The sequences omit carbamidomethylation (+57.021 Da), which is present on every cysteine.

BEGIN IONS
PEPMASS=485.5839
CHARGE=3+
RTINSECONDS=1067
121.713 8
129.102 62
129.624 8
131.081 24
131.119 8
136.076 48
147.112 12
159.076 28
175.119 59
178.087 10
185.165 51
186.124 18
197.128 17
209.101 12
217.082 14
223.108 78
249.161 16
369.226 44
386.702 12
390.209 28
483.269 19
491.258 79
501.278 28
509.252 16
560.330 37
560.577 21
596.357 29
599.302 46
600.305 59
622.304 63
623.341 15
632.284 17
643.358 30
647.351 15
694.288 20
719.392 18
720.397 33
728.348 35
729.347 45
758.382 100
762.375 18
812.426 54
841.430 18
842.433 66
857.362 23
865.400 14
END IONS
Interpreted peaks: 175.119 y1, 390.209 y3, 491.258 y4, 647.351 y6, 762.375 y7, 209.101 b2, 509.252 b5, 865.400 b9
Best candidate: AHQTALADGVTSQR (high, 99%)
PTMs: none
Calculated monoisotopic mass: 1453.7274 Da
Mass error: +1.7 ppm
Bond coverage: 8 of 13
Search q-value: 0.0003
Source protein: Zinc finger (CCCH type) motif-containing protein (TGME49_311100, A0A125YUW3)
Location: 595-608
Neutral mass: 1453.730 Da

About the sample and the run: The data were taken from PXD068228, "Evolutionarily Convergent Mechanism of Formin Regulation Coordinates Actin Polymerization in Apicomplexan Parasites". Sample from Toxoplasma gondii ME49. The sample: strain: ME49; extract: in-gel tryptic digest. Proteins were proteolysed with trypsin. Data acquired on Orbitrap Eclipse.